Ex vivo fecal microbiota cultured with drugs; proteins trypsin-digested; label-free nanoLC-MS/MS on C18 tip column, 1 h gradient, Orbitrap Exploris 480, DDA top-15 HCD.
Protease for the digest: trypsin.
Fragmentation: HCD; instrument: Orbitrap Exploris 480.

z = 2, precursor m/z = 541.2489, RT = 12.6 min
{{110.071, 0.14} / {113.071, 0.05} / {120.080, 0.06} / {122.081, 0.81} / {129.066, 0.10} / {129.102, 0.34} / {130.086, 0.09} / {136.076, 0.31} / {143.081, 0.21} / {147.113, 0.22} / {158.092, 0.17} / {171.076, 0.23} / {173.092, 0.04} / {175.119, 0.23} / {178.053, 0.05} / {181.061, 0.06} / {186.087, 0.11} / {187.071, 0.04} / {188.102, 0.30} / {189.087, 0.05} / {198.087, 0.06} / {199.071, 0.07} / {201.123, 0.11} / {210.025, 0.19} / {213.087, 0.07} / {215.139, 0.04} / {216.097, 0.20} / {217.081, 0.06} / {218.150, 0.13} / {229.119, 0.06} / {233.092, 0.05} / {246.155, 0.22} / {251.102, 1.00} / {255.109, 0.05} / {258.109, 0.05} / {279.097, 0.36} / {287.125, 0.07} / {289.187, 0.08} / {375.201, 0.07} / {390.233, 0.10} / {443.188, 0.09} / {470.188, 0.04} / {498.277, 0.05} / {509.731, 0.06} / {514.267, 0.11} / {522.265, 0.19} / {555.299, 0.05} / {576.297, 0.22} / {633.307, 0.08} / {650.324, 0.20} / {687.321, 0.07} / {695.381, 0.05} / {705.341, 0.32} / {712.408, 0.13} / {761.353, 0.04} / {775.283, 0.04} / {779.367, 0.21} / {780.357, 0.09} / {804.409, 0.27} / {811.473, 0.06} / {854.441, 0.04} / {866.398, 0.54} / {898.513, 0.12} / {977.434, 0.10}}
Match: NTSEQFEAR 0.99
PTMs: none | Theoretical neutral mass: 1080.4836 Da | Error: -0.3 ppm | Explained intensity: 26% | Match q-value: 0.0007
Explained peaks:
866.398	y(7)
188.102	a(2)
175.119	y(1)
246.155	y(2)
779.367	y(6)
216.097	b(2)
650.324	y(5)
522.265	y(4)
158.092	y(1)-NH3
375.201	y(3)
199.071	b(2)-NH3
198.087	b(2)-H2O
120.080	imm F
761.353	y(6)-H2O